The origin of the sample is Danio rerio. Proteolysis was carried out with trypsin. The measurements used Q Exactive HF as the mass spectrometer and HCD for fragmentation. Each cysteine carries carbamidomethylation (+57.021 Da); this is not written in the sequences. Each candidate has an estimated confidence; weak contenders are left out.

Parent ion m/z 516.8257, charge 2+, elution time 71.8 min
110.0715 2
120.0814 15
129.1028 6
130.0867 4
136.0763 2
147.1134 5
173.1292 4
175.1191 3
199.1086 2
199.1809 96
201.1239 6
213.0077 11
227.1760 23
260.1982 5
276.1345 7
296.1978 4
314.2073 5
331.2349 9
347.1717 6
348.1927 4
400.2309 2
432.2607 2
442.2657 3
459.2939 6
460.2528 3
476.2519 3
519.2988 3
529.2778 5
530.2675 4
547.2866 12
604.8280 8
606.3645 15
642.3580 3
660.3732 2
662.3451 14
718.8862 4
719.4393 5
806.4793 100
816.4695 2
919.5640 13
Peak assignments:
* 120.0814 = imm F
* 129.1028 = y1-H2O+
* 130.0867 = y1-NH3+
* 147.1134 = y1+
* 173.1292 = internal IS-CO
* 199.1809 = a2+
* 201.1239 = internal IS
* 227.1760 = b2+
* 260.1982 = y2+
* 276.1345 = internal FQ
* 296.1978 = b3-H2O+
* 314.2073 = b3+
* 331.2349 = y3+
* 347.1717 = internal FQA
* 348.1927 = internal SLF
* 442.2657 = y4-NH3+
* 459.2939 = y4+
* 476.2519 = internal SLFQ
* 606.3645 = y5+
* 806.4793 = y7+
* 919.5640 = y8+
Best match: IISLFQALK (prob. 99%)
Monoisotopic mass: 1031.6379 Da
Mass error: -1.0 ppm
Protein: Epiplakin isoform X1 (eppk1, A0AC58HX54)
Species: Danio rerio
Precursor neutral mass: 1031.637 Da
Residues whose order the peaks leave open: none